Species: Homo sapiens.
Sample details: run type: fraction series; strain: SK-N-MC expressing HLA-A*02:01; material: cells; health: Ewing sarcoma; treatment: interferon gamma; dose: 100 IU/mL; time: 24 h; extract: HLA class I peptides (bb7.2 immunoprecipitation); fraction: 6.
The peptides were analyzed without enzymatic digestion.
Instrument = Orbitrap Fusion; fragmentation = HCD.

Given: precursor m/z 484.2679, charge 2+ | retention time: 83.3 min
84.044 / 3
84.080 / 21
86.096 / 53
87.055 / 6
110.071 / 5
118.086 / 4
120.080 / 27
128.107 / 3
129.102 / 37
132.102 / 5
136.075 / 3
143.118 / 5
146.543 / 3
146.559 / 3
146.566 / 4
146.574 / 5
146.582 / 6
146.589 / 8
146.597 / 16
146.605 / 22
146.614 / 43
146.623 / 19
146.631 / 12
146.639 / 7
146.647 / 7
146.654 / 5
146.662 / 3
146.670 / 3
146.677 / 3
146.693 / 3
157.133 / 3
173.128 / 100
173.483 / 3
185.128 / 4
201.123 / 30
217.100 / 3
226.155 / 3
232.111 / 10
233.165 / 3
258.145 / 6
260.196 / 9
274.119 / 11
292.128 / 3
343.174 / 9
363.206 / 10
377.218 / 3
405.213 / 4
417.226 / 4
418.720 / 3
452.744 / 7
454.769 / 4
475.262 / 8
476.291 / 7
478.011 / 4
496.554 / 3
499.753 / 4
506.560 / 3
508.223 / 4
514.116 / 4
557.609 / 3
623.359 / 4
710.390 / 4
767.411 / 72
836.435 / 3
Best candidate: SLGSFICKL (99%)
Chemical formula: C44H74N10O12S; Precursor error: +0.4 ppm; Share of listed intensity explained: 56%; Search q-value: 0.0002; Organism: Homo sapiens
Peaks accounted for:
- 173.128: a2
- 767.411: y7
- 86.096: Imm-L/I
- 201.123: b2
- 120.080: Imm-F
- 84.080: Imm-K-NH3
- 274.119: internal-GSF-H2O
- 232.111: internal-CK
- 363.206: y3
- 260.196: y2
- 475.262: prec-H2O++
- 476.291: y4
- 258.145: b3
- 132.102: y1
- 623.359: y5
- 710.390: y6
- 405.213: internal-LGSF
- 292.128: internal-GSF
- 836.435: b8
- 217.100: internal-IC
- 418.720: b8++